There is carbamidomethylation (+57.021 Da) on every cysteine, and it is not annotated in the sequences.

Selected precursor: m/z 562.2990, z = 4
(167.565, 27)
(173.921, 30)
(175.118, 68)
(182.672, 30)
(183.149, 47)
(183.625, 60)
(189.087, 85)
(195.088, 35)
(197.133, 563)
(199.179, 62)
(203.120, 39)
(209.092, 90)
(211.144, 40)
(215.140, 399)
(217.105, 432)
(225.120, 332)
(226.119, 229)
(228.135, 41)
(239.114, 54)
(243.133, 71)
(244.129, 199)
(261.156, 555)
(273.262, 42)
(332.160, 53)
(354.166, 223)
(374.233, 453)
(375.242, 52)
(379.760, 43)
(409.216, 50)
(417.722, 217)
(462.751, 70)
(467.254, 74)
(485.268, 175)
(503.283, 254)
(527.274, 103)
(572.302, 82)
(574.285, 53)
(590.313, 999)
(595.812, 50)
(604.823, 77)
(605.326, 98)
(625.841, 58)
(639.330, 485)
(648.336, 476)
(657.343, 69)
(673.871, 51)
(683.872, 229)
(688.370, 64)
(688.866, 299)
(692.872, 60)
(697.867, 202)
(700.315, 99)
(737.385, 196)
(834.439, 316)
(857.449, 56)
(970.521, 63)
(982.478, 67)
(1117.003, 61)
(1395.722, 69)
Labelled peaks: 261.16 y2 | 374.23 y3 | 503.28 y4 | 590.31 y5 | 737.39 y6 | 834.44 y7 | 417.72 y7++ | 467.25 y8++ | 243.13 b2 | 485.27 b4 | 657.34 b11++ | 244.13 y2-NH3 | 572.30 y5-H2O | 225.12 b2-H2O | 354.17 b3-H2O | 857.45 b7-H2O | 970.52 b8-H2O | 604.82 b10-H2O++ | 648.34 b11-H2O++ | 1395.72 b12-NH3 | 697.87 b12-H2O++ | 215.14 a2 | 228.14 internal-IN | 239.11 internal-TH | 332.16 internal-PFS | 574.29 internal-PFSEI | 605.33 b10-H2O++ isotope
Putative IDs:
1. ELELDKFITHSVPFSEINK: secure
Mods: none | Formula: C103H160N24O32 | Mass error: +1.7 ppm | Explained intensity: 61% | Bonds covered: 9 of 18 | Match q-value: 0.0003 | Protein: Alcohol dehydrogenase 1 (GSMUA_65010.1, A0A804I143) | Neutral mass: 2245.167 Da

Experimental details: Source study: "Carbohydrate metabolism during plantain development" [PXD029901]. Organism of origin: Musa AAB Group. The sample: material: fruit pulp; extract: phenol extraction, ammonium acetate precipitation, tryptic digest. Enzyme: trypsin. Instrument used: Q Exactive.